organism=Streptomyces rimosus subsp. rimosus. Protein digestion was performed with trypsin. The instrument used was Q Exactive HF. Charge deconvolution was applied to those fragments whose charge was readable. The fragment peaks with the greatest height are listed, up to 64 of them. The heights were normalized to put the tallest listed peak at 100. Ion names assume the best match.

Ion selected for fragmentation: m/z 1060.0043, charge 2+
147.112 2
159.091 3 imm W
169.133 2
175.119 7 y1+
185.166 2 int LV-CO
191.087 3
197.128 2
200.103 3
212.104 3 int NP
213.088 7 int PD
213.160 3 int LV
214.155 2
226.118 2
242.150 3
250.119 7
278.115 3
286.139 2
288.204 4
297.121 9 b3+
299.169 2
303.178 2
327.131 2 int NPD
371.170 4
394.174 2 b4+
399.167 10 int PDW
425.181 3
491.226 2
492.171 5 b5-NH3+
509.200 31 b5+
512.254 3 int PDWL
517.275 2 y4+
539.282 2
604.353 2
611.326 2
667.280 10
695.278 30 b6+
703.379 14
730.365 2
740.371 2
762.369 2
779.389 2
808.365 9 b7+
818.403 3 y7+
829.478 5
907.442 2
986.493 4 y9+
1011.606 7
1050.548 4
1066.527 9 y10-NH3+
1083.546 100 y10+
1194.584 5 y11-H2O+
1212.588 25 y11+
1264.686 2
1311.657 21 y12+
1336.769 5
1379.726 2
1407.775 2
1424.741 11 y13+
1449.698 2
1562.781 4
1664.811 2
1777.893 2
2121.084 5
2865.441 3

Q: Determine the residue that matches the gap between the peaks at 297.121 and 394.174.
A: That is a gap of 97.053, so it matches proline (P) (residue mass 97.053).

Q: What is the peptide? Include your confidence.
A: [Gln->pyro-Glu]-QANPDWLVEPPAATEVNER
Match confidence: 99%

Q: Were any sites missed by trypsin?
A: No missed sites.

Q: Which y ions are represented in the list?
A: y1, y4, y7, y9, y10, y11, y12 and y13.